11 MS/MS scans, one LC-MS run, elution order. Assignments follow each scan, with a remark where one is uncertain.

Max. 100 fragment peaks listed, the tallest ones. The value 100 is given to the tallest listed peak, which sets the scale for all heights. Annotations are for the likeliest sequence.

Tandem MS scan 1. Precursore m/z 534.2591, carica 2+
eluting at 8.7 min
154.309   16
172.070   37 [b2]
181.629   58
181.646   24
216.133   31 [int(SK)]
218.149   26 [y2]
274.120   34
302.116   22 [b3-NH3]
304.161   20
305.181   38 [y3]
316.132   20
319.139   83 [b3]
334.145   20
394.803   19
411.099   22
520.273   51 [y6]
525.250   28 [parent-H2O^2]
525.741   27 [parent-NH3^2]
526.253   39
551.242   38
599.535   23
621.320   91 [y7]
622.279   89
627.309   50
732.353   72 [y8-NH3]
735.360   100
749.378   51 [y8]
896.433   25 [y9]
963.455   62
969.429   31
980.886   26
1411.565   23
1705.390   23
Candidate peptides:
- NGFQTGSASKA (0.99)

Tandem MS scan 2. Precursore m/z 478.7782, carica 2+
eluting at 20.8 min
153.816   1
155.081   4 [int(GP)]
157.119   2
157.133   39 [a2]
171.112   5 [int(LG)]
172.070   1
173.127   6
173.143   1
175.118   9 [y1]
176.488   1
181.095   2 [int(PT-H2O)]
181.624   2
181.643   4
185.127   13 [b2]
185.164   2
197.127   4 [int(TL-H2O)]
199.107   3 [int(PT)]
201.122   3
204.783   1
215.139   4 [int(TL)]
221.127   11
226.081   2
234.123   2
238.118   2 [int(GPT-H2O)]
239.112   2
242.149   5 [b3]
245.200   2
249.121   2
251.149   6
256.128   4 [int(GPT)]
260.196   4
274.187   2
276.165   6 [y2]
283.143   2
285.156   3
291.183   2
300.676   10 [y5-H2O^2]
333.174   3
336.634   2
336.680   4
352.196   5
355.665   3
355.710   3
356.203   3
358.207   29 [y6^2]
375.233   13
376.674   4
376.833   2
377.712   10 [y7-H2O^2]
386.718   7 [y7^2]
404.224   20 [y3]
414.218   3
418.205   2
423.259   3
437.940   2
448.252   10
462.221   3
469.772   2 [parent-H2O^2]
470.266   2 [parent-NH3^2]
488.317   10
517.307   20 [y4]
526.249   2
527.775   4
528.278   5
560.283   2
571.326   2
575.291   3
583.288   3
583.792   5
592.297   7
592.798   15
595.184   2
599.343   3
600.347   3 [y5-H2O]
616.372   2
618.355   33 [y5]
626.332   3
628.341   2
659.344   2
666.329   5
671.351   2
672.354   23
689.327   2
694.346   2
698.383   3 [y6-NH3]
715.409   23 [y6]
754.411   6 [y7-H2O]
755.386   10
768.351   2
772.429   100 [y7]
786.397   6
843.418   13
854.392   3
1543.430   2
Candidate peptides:
- ALGPTLQTR (0.99)

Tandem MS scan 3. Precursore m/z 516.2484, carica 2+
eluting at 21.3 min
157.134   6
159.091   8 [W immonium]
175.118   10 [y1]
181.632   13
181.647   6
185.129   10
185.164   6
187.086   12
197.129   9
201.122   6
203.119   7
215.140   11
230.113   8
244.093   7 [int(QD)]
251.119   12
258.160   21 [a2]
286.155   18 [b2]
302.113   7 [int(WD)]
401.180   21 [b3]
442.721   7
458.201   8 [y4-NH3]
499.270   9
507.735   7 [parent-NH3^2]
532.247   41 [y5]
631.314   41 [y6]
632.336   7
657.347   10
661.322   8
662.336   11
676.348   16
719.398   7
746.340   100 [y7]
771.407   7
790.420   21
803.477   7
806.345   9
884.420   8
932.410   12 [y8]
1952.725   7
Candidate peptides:
- VWDVGGQDR (0.99)

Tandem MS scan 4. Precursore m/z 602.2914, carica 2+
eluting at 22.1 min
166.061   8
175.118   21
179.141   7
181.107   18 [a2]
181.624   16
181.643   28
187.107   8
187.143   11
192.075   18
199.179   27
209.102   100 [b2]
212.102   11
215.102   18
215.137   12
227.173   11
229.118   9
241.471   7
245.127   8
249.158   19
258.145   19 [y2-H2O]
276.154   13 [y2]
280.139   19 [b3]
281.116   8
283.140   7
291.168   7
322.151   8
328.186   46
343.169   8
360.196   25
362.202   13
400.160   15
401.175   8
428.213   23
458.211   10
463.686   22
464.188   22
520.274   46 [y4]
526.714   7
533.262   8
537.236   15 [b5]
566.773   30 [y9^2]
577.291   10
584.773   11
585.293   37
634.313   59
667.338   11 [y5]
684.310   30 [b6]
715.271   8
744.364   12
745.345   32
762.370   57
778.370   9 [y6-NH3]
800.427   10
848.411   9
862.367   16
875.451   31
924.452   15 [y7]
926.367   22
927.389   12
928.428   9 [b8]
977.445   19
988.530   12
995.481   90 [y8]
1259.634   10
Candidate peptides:
- AHAEQFPFEK (0.99)

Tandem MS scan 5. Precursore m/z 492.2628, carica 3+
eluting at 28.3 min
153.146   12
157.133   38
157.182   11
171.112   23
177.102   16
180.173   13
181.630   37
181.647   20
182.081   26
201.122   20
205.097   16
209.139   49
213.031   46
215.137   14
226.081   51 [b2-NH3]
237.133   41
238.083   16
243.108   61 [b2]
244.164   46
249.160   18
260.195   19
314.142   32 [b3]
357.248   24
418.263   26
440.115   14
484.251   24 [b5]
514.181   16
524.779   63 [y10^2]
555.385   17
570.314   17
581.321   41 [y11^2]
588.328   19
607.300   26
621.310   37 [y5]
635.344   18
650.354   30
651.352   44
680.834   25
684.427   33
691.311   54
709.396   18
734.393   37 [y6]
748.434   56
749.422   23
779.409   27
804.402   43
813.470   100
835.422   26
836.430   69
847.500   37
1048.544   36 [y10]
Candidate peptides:
- NQALGGSLLHSHIQ (0.90)

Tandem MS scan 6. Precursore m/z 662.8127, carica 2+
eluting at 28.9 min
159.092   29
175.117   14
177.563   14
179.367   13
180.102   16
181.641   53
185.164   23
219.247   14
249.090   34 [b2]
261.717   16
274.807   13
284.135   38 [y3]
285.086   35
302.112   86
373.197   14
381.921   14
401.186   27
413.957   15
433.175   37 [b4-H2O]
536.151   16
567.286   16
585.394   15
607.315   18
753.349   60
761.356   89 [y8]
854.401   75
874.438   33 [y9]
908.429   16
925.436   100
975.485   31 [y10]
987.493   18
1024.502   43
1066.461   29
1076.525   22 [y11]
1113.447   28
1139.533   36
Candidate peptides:
- M(ox)TTTIGYGSLHAG (0.90)

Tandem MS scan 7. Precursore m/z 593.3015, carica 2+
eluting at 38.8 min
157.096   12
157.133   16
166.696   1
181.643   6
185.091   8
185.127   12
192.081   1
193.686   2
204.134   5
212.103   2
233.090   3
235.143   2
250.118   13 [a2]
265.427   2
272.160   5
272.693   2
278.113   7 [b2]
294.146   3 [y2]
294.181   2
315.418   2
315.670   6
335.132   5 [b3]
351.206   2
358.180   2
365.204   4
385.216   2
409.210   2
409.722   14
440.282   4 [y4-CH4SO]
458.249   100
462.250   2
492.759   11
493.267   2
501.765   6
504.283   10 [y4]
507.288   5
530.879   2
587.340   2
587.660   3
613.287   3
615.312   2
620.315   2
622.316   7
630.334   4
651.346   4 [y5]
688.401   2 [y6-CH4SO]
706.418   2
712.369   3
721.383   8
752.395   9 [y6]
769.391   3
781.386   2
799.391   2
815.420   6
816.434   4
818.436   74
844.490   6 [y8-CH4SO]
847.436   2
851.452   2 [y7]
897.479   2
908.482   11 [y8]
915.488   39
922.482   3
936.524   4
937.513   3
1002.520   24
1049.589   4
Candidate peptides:
- NYGVTFPIM(ox)K (0.80)

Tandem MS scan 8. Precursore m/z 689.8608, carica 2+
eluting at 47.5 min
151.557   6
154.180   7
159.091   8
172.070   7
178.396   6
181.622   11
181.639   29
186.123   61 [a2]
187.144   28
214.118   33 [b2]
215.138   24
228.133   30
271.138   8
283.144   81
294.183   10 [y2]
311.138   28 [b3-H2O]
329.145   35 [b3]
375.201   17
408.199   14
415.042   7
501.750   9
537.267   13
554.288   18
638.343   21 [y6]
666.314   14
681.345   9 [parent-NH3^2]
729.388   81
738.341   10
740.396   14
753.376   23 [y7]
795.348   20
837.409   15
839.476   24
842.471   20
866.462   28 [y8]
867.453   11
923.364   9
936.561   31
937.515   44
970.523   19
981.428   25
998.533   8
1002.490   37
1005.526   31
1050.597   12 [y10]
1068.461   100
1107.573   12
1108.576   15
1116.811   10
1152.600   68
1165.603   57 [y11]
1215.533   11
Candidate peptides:
- NVDIAIDSTGVFK (0.99)

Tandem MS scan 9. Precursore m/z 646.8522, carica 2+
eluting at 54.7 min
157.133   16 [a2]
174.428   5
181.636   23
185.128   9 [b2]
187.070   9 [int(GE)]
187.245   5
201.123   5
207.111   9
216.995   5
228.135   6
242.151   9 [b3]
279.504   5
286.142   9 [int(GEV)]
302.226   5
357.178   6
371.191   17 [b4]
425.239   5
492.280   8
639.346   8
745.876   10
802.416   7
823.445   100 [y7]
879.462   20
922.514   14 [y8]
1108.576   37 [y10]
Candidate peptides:
- AIGEVPFTFGVR (0.85)

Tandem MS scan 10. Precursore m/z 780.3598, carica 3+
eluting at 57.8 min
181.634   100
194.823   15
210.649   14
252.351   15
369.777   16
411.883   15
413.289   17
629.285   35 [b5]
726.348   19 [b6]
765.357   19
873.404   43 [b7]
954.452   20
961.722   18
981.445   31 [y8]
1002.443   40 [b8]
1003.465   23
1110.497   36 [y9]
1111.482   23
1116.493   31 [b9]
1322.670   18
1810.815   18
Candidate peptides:
- RIEDDPFENLEDTDDIFQK (0.90)

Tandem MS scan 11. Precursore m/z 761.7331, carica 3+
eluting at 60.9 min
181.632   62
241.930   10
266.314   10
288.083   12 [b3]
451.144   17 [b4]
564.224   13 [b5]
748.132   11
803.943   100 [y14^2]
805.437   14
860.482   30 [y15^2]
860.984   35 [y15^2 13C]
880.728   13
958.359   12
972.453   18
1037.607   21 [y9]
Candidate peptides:
- GDDYIIPETELGHIDITLLR (0.90)

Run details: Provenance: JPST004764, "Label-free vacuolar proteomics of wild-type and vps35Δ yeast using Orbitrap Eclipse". Biological source: Saccharomyces cerevisiae. Recorded for this sample: strain: BY4741; material: isolated vacuoles; genotype: wild type; time: stationary phase. Enzyme used for proteolysis: trypsin. Instrument and fragmentation method: Orbitrap Eclipse, HCD.